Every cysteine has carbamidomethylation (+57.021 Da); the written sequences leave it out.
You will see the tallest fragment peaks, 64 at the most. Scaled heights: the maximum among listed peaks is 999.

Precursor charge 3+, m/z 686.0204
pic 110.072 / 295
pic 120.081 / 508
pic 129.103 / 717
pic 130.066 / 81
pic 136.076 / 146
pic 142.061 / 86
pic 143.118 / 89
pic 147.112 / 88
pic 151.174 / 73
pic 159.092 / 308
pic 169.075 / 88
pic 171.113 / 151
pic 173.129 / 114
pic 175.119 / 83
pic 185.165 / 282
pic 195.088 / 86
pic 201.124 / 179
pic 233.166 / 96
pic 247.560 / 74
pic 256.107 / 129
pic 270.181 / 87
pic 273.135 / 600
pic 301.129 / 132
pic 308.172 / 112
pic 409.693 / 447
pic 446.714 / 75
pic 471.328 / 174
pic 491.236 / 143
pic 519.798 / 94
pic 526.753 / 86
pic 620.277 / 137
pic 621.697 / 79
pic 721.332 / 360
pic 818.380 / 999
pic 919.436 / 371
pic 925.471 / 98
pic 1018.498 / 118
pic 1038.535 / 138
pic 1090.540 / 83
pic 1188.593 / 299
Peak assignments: 175.119 = y(1), 491.236 = y(4), 620.277 = y(5), 721.332 = y(6), 818.380 = y(7), 409.693 = y(7)++, 919.436 = y(8), 1018.498 = y(9), 1188.593 = y(11), 301.129 = b(2), 925.471 = b(8), 1038.535 = b(9), 273.135 = a(2), 143.118 = int. LG-CO, 171.113 = int. LG, 173.129 = int. VT-CO, 195.088 = int. GH, 201.124 = int. VT, 270.181 = int. GLV, 308.172 = int. LGH, 110.072 = immonium H, 120.081 = immonium F, 159.092 = immonium W
Proposed sequence: NWFLGHLGLVTPTEQGMR (confidence 99%)
Chemical formula: C93H142N26O25S
Intensity explained: 70%
Cleavages seen: 10 of 17
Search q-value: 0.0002
Neutral mass: 2055.039 Da

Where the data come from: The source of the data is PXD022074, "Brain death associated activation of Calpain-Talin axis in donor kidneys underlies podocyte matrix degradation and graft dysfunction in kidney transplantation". The sample under study is from Homo sapiens. The sample: run type: fraction series; material: kidney cortex biopsy, pooled; fraction: gel slice 13. The peptides result from digestion with trypsin. Spectra from Q Exactive HF.